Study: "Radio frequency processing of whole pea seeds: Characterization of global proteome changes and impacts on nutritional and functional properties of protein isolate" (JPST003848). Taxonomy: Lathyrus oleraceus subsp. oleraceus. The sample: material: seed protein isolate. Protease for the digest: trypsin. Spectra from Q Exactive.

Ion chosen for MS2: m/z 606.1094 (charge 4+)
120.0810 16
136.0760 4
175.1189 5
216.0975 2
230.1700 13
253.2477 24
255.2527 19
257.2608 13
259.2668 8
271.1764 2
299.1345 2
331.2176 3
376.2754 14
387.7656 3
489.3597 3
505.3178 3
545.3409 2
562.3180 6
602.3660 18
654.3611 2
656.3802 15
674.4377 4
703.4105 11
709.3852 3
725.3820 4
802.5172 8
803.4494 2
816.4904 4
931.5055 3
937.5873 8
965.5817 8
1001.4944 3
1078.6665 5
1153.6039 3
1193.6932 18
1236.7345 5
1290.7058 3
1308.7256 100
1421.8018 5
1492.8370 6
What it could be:
- [TMT6plex]-K[TMT6plex]SQYLDDIAILTGGTVIR [confident, 99%]
Formula: C103[13C]8H187N25[15N]2O32
Calculated monoisotopic mass: 2420.4045 Da
Bond coverage: 12 of 17
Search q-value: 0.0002
Peak identities: 136.0760 -> imm(Y), 175.1189 -> y1, 216.0975 -> int SQ, 230.1700 -> intact tag, 271.1764 -> y2-NH3, 545.3409 -> y5, 602.3660 -> y6, 703.4105 -> y7, 802.5172 -> b3, 816.4904 -> y8, 937.5873 -> a4, 965.5817 -> b4, 1078.6665 -> b5, 1193.6932 -> b6, 1290.7058 -> b7-H2O, 1308.7256 -> b7, 1421.8018 -> b8, 1492.8370 -> b9
Further peaks fit a co-eluting peptide: [TMT6plex]-TPLDFQLVGQIK[TMT6plex], charge 3, m/z 606.37; its peaks: 376.2754 -> y1, 489.3597 -> y2, 656.3802 -> b4, 674.4377 -> y4, 803.4494 -> b5, 931.5055 -> b6